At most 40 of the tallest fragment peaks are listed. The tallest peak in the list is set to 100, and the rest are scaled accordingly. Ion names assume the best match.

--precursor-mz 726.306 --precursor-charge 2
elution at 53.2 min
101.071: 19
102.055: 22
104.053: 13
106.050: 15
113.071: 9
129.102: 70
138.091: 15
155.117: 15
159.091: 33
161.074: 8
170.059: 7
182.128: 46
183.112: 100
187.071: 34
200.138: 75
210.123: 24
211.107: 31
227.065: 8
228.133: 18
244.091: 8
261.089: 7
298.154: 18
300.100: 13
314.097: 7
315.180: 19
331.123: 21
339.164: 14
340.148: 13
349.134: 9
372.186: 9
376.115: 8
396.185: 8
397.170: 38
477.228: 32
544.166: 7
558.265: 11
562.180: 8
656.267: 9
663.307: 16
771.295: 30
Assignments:
101.071  a1
102.055  immonium E
104.053  immonium M
106.050  y1
159.091  immonium W
187.071  int EG
200.138  a2
210.123  b2-H2O
211.107  b2-NH3
228.133  b2
244.091  int QD
261.089  int ME
315.180  int WK
331.123  y3-H2O
339.164  b3-H2O
340.148  b3-NH3
349.134  y3
372.186  int KQD
376.115  int MED
396.185  b4-H2O
397.170  b4-NH3
477.228  y4
558.265  int DWKQ
656.267  b6-H2O
663.307  y5
771.295  b7-H2O
Best candidate: QVEGMEDWKQDS (fairly high)
Modified residues: none; Monoisotopic mass: 1450.6035 Da; Intensity explained: 62%; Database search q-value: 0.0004; Taxon: Homo sapiens; Observed mass: 1450.597 Da; Order not fixed by the main ion series: Q1-V2, E3-D7, Q10-D11

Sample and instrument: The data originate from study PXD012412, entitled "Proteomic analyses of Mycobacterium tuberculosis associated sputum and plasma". Species in the dataset: Mycobacterium tuberculosis and Homo sapiens. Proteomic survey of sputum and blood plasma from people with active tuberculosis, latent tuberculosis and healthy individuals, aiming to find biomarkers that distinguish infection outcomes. Experimental condition: extract: FASP tryptic digest. The digestion used trypsin. Instrument used: Q Exactive. Fragmentation used: HCD.